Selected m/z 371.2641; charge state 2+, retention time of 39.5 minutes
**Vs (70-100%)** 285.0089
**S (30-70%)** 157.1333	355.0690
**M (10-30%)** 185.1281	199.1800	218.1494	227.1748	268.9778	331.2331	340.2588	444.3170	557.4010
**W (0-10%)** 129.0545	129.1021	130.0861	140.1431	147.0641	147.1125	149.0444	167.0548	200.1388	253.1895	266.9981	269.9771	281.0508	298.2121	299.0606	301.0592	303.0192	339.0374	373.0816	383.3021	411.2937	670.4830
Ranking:
1. ALLLLAK - 0.99
Mass error: -3.2 ppm
Share of listed intensity explained: 41%
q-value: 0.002
Measured neutral mass: 740.514 Da
Residues the ladder does not order: none
Annotation: 147.1125 y(1), 218.1494 y(2), 331.2331 y(3), 444.3170 y(4), 557.4010 y(5), 670.4830 y(6), 185.1281 b(2), 298.2121 b(3), 411.2937 b(4), 129.1021 y(1)-H2O, 130.0861 y(1)-NH3, 200.1388 y(2)-H2O, 157.1333 a(2), 383.3021 a(4), 340.2588 internal LLL

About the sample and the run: The proteins were cleaved with trypsin. The instrument was LTQ Orbitrap Elite, and the fragmentation method was HCD.